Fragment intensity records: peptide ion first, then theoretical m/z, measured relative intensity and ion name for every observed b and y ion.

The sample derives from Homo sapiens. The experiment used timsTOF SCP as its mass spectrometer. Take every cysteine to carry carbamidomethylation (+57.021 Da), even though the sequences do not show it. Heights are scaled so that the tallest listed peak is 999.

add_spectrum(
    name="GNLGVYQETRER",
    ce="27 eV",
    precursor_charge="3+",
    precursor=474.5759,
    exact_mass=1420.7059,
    mass=np.array([304.162, 345.680, 409.709, 491.241, 540.775, 561.310, 569.286, 624.304, 625.828, 690.353, 732.367, 818.411, 981.475]),
    rel_int=np.array([536, 205, 503, 838, 532, 85, 999, 278, 548, 222, 97, 169, 306]),
    annotation=["y2", "y5^2", "y6^2", "y7^2", "y8^2", "y4", "y9^2", "b11^2", "y10^2", "y5", "b7", "y6", "y7"]
)

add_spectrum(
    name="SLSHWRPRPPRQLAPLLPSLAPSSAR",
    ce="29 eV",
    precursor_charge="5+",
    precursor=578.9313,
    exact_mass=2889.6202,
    mass=np.array([333.188, 420.220, 443.243, 510.778, 517.273, 588.310, 640.372, 685.881, 767.395, 788.426, 885.479, 947.040, 998.563]),
    rel_int=np.array([355, 251, 233, 392, 325, 435, 999, 331, 55, 349, 313, 264, 141]),
    annotation=["y3", "y4", "y9^2", "b8^2", "y5", "y6", "y13^2", "b11^2", "b6", "y8", "y9", "b16^2", "y10"]
)

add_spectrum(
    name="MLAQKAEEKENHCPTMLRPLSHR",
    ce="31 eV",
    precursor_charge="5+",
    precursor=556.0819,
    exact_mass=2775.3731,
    mass=np.array([245.132, 312.178, 316.169, 399.210, 444.228, 451.226, 505.290, 555.814, 604.340, 609.347, 643.360, 684.355, 705.346, 752.885, 772.402, 785.361, 809.906, 874.428, 878.532, 938.475]),
    rel_int=np.array([437, 437, 562, 999, 160, 621, 881, 672, 772, 512, 588, 369, 881, 84, 84, 369, 638, 554, 336, 479]),
    annotation=["b2", "y2", "b3", "y3", "b4", "b8^2", "y8^2", "y9^2", "y10^2", "y5", "b6", "y11^2", "b12^2", "y12^2", "b7", "b13^2", "y13^2", "y14^2", "y7", "y15^2"]
)

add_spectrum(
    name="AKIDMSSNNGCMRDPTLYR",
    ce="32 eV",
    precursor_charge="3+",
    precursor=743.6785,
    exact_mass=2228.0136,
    mass=np.array([200.139, 313.223, 338.182, 428.250, 481.224, 552.314, 559.291, 634.797, 649.367, 733.321, 764.394, 790.834, 792.356, 835.872, 847.398, 889.885, 901.393, 958.906, 1015.448, 1079.495]),
    rel_int=np.array([400, 335, 364, 535, 64, 606, 171, 535, 999, 342, 214, 271, 364, 342, 378, 293, 428, 392, 435, 321]),
    annotation=["b2", "b3", "y2", "b4", "b9^2", "y4", "b5", "y10^2", "y5", "b13^2", "y6", "b14^2", "y13^2", "y14^2", "b8", "b16^2", "y15^2", "y16^2", "y17^2", "y18^2"]
)

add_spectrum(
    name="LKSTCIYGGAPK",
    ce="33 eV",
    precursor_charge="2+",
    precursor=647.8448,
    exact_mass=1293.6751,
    mass=np.array([242.186, 244.166, 315.203, 329.218, 372.224, 429.246, 430.266, 590.297, 592.309, 705.393, 865.424, 966.471, 1051.524, 1053.503]),
    rel_int=np.array([764, 329, 999, 552, 846, 694, 259, 564, 752, 658, 235, 752, 694, 458]),
    annotation=["b2", "y2", "y3", "b3", "y4", "y5", "b4", "b5", "y6", "y7", "y8", "y9", "b10", "y10"]
)

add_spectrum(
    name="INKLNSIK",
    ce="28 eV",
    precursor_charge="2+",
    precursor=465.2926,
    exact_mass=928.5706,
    mass=np.array([228.134, 347.229, 356.229, 469.313, 583.356, 670.388, 702.451, 783.472, 816.494]),
    rel_int=np.array([215, 430, 204, 353, 309, 375, 999, 166, 513]),
    annotation=["b2", "y3", "b3", "b4", "b5", "b6", "y6", "b7", "y7"]
)

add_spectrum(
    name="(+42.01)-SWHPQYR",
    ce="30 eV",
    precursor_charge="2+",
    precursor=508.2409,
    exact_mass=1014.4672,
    mass=np.array([338.182, 453.188, 466.241, 563.294, 678.299, 700.353, 841.363, 886.432]),
    rel_int=np.array([192, 310, 226, 999, 116, 197, 87, 103]),
    annotation=["y2", "b3", "y3", "y4", "b5", "y5", "b6", "y6"]
)

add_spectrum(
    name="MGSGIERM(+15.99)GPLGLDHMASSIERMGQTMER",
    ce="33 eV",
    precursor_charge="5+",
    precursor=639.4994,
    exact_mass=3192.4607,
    mass=np.array([304.162, 536.250, 569.261, 573.276, 664.308, 712.835, 721.330, 731.350, 748.353, 813.873, 852.370, 1008.471]),
    rel_int=np.array([999, 395, 416, 291, 281, 770, 479, 302, 603, 104, 333, 541]),
    annotation=["y2", "y4", "y9^2", "b11^2", "y5", "y12^2", "y6", "b7", "y13^2", "y14^2", "y7", "y8"]
)

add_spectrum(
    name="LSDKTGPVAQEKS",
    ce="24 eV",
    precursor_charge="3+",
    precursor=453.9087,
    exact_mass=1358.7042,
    mass=np.array([331.179, 363.187, 444.245, 491.246, 522.788, 562.283, 580.301, 602.314, 623.817, 815.426, 916.473, 1044.568]),
    rel_int=np.array([643, 86, 586, 509, 577, 451, 692, 528, 999, 490, 615, 86]),
    annotation=["y6^2", "y3", "b4", "y4", "y10^2", "y5", "y11^2", "b6", "y12^2", "y8", "y9", "y10"]
)

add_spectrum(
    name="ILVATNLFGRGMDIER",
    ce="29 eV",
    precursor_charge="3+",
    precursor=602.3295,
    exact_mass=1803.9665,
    mass=np.array([227.175, 304.162, 326.244, 417.246, 532.273, 540.766, 654.330, 663.313, 704.854, 720.334, 740.372, 789.906, 846.448]),
    rel_int=np.array([461, 515, 860, 384, 315, 607, 999, 369, 392, 177, 615, 899, 553]),
    annotation=["b2", "y2", "b3", "y3", "y4", "y9^2", "y11^2", "y5", "y12^2", "y6", "y13^2", "y14^2", "y15^2"]
)

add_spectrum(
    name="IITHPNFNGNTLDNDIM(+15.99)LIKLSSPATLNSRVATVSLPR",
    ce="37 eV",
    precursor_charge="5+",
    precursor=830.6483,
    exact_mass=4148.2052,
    mass=np.array([328.223, 465.282, 469.248, 554.780, 605.304, 676.378, 719.360, 743.441, 791.457, 823.446, 834.973, 878.489, 937.489, 1108.553, 1241.144]),
    rel_int=np.array([403, 631, 438, 648, 464, 237, 403, 473, 639, 359, 631, 999, 350, 184, 570]),
    annotation=["b3", "b4", "b8^2", "b10^2", "b11^2", "b6", "b13^2", "y7", "y15^2", "b7", "y16^2", "y17^2", "b8", "b10", "b22^2"]
)

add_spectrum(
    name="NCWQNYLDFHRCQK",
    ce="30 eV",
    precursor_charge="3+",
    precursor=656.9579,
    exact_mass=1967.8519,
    mass=np.array([275.081, 275.171, 296.155, 435.202, 438.219, 461.160, 495.732, 552.274, 589.219, 591.303, 633.806, 690.828, 728.362, 754.857, 847.896, 875.430, 927.912, 979.409, 990.457, 1103.542, 1266.605]),
    rel_int=np.array([664, 566, 636, 419, 293, 251, 454, 475, 217, 398, 454, 412, 280, 999, 615, 314, 482, 307, 594, 426, 175]),
    annotation=["b2", "y2", "y4^2", "y3", "y6^2", "b3", "y7^2", "y8^2", "b4", "y4", "y9^2", "y10^2", "y5", "y11^2", "y12^2", "y6", "y13^2", "b7", "y7", "y8", "y9"]
)

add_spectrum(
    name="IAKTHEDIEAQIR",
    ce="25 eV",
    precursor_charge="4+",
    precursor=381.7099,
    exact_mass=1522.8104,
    mass=np.array([288.203, 398.203, 416.262, 454.745, 487.299, 551.330, 616.341, 680.373, 795.400, 908.484]),
    rel_int=np.array([935, 464, 999, 442, 549, 257, 414, 421, 264, 335]),
    annotation=["y2", "b7^2", "y3", "b8^2", "y4", "b5", "y5", "b6", "b7", "b8"]
)

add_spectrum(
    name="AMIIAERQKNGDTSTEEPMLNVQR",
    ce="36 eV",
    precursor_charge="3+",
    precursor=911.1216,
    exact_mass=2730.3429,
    mass=np.array([303.178, 316.169, 429.237, 429.253, 500.290, 629.333, 629.373, 664.343, 714.867, 758.383, 760.413, 785.434, 857.466, 909.936, 913.492, 986.476, 986.509, 1041.587, 1115.551]),
    rel_int=np.array([416, 624, 312, 489, 208, 343, 375, 645, 552, 999, 458, 541, 677, 822, 510, 375, 270, 114, 583]),
    annotation=["y2", "b3", "y7^2", "b4", "b5", "b6", "y5", "b12^2", "b13^2", "b14^2", "y6", "b7", "y7", "y16^2", "b8", "b18^2", "y8", "b9", "y9"]
)